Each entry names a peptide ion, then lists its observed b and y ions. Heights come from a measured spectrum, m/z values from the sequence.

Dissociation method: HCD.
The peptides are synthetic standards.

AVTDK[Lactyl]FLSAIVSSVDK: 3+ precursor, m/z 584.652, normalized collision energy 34
-----
147.113,12 [y1]
171.113,25 [b2]
262.140,34 [y2]
272.160,17 [b3]
361.208,8 [y3]
387.187,3 [b4]
448.240,23 [y4]
535.272,86 [y5]
587.304,17 [b5]
634.341,100 [y6]
734.372,24 [b6]
747.425,40 [y7]
818.462,24 [y8]
847.456,5 [b7]
905.494,42 [y9]
934.488,3 [b8]
1005.525,3 [b9]
1018.578,13 [y10]
1165.646,7 [y11]
-----

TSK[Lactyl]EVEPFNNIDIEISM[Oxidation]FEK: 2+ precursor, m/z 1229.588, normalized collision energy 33
-----
147.113,47 [y1]
389.203,60 [b3]
423.224,37 [y3]
518.246,100 [b4]
657.291,60 [y5]
899.418,55 [y7]
1012.502,50 [y8]
1712.820,61 [y14]
-----

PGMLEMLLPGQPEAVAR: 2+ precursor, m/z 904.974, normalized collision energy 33
-----
155.081,16 [b2]
175.119,6 [y1]
246.156,2 [y2]
286.122,30 [b3]
399.206,14 [b4]
416.262,8 [y4]
462.749,1 [y9²⁺]
528.249,19 [b5]
642.357,9 [y6]
659.289,13 [b6]
772.373,14 [b7]
827.437,5 [y8]
885.457,3 [b8]
924.490,100 [y9]
1037.574,25 [y10]
1150.658,12 [y11]
1281.698,10 [y12]
1410.741,8 [y13]
-----

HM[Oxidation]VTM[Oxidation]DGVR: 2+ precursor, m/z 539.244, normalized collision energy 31
-----
175.119,58 [y1]
274.187,4 [y2]
285.102,54 [b2]
331.209,100 [y3]
384.170,13 [b3]
446.236,18 [y4]
470.715,16 [y8²⁺]
485.218,1 [b4]
593.271,12 [y5]
694.319,54 [y6]
747.280,7 [b6]
793.387,77 [y7]
804.302,2 [b7]
940.423,26 [y8]
-----

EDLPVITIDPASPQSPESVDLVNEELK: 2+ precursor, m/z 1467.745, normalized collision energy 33
-----
245.077,26 [b2]
260.197,18 [y2]
358.161,38 [b3]
455.214,19 [b4]
518.282,17 [y4]
554.282,100 [b5]
632.325,40 [y5]
667.366,21 [b6]
731.393,31 [y6]
844.477,33 [y7]
959.504,35 [y8]
1145.605,21 [y10]
1371.700,61 [y12]
1458.732,25 [y13]
1683.844,70 [y15]
1770.876,20 [y16]
1938.965,32 [y18]
-----